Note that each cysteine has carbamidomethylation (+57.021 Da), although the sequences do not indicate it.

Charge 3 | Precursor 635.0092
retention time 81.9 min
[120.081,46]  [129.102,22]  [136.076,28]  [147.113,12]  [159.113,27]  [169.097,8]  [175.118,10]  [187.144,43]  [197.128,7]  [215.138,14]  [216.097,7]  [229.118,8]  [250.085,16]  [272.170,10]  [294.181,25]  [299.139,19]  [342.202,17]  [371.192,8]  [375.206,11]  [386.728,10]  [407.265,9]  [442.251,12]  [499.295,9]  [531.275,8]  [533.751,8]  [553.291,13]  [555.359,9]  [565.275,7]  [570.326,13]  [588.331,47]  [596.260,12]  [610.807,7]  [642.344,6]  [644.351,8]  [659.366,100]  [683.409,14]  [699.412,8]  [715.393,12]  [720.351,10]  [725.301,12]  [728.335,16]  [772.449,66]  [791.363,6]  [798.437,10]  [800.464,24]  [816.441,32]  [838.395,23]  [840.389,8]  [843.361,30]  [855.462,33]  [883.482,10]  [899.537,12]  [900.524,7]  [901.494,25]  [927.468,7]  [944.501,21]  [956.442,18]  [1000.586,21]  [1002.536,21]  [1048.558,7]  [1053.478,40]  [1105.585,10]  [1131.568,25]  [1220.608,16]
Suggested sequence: KALEQLN(+0.98)GFELAGRPMK
Est. probability: 99%
Could also be: nothing close
Formula: C84H139N23O25S; Monoisotopic mass: 1902.0033 Da; Precursor error: +1.3 ppm; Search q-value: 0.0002; Observed mass: 1902.006 Da
Peak identities: y6 (659.366), y7 (772.449), y5 (588.331), F immonium (120.081), b8 (855.462), b10 (1131.568), y8 (901.494), y1-H2O (129.102), b9 (1002.536), b6++ (342.202), y11 (1220.608), b6 (683.409), b5 (570.326), y10++ (553.291), y1 (147.113), y8-H2O++ (442.251), y3 (375.206), y10 (1105.585), y8-H2O (883.482), y7++ (386.728), b7 (798.437), LN(+0.98) internal (229.118), LEQ internal (371.192), y11++ (610.807), y9 (1048.558), y6-NH3 (642.344)

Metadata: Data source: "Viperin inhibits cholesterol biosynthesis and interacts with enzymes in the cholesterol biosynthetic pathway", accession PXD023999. The material is from Homo sapiens. Recorded for this sample: strain: HEK293T; material: cells; genotype: 3x-FLAG-viperin overexpression; treatment: anti-FLAG pull-down; extract: anti-FLAG immunoprecipitation. Digested with trypsin. Instrument used: Orbitrap Fusion. Fragmentation used: HCD.